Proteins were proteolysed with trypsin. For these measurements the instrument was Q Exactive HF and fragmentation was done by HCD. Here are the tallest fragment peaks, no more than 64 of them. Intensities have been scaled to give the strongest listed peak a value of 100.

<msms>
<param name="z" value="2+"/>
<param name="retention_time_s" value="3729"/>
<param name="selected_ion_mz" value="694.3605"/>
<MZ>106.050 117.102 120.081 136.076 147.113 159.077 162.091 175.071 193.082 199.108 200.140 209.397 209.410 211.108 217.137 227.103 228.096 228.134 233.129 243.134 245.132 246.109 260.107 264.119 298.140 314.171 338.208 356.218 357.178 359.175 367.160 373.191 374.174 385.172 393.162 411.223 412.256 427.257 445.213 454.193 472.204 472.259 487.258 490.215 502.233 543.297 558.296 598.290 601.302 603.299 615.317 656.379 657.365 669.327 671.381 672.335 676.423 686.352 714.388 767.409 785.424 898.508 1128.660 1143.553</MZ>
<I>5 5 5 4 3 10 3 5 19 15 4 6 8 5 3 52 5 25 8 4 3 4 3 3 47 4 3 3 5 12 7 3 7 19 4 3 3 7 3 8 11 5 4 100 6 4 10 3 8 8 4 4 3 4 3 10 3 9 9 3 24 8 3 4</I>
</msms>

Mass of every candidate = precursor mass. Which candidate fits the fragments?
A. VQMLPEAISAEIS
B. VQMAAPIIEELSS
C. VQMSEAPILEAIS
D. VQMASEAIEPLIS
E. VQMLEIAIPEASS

E fits best. Matching the b and y ions to the spectrum gives 4 for A, 5 for B, 3 for C, 3 for D and 13 for E.

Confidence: 99%
Fragment ions: 106.050 y1+, 159.077 int(AS), 175.071 y2-H2O+, 193.082 y2+, 199.108 int(PE-CO), 200.140 a2+, 211.108 b2-NH3+, 217.137 int(ML-CO), 227.103 int(PE), 228.134 b2+, 243.134 int(LE), 245.132 int(ML), 246.109 y3-H2O+, 260.107 int(QM), 264.119 y3+, 298.140 int(PEA), 314.171 int(EIA), 338.208 int(LEI-H2O), 356.218 int(LEI), 359.175 b3+, 373.191 int(QML), 374.174 int(MLE), 385.172 int(PEAS), 393.162 y4+, 411.223 int(AIPE), 427.257 int(LEIA), 472.204 y5-H2O+, 472.259 b4+, 487.258 int(MLEI), 490.215 y5+, 502.233 int(QMLE), 601.302 b5+, 603.299 y6+, 714.388 b6+, 767.409 b7-H2O+, 785.424 b7+, 898.508 b8+